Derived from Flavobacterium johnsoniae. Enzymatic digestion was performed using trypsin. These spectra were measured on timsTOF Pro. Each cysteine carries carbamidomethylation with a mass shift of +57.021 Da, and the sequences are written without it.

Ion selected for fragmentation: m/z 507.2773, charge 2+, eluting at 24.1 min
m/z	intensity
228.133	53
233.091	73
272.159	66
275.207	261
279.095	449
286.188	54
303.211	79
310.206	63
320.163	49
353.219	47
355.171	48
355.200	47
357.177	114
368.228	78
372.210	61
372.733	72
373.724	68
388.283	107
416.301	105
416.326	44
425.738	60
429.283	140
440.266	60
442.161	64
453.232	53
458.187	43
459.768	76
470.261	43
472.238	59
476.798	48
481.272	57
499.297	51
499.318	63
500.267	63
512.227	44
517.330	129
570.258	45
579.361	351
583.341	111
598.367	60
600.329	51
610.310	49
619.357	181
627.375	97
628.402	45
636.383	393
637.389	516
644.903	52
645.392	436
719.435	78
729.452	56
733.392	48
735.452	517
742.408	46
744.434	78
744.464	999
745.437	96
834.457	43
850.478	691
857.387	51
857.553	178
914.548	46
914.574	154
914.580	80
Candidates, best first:
* YDVGYIKR - 99%
PTMs: none; Molecular formula: C47H72N12O13; Mass error: +5.8 ppm; Backbone bonds with an ion: 6 of 7; Stretches of unproven order: K7-R8
Assignments:
279.095 → b2
286.188 → y2-NH3
303.211 → y2
320.163 → internal VGY
368.228 → y6 2+
416.301 → y3
425.738 → y7 2+
579.361 → y4
619.357 → y5-NH3
636.383 → y5
735.452 → y6
850.478 → y7